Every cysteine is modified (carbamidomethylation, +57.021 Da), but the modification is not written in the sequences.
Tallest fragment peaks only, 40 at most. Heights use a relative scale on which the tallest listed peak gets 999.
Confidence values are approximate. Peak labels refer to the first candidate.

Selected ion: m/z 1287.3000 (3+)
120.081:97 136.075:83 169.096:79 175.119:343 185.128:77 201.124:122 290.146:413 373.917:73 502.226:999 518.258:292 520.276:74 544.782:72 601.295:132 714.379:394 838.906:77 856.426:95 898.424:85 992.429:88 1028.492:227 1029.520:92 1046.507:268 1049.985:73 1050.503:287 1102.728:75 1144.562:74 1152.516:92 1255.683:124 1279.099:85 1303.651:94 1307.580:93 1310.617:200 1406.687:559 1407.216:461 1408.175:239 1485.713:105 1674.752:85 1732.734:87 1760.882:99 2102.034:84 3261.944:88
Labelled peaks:
y_1 +R	175.119
y_2 +D	290.146
y_4 +PD	502.226
y_5 +V	601.295
y_8 +EDF	992.429
y_20 2+	1050.503
b_11	1046.507
internal-PPPPE	518.258
internal-PPEPV	520.276
Imm-F	120.081
Ranked matches:
#1 LFGTSPATEAAPPPPEPVPAAEGPATVQSVEDFVPDDR selected as M+1 [weak, 50%]
#2 LFGTSPATEAAPPPPEPVPAAEGPATVQ[+0.9840]SVEDFVPDDR [very weak, 10%]
Either deamidation, or the instrument picked a heavier isotope.
Precursor neutral mass: 3858.878 Da (M+1 peak)

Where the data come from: The sample material stems from Homo sapiens. The sample: material: formalin-fixed paraffin-embedded tumor tissue; clinical group: diffuse large B-cell lymphoma; mixed: patient tumor and super-SILAC cell line standard; extract: tryptic peptides, strong anion exchange fractionation. Protease for the digest: trypsin. Frag. method: HCD.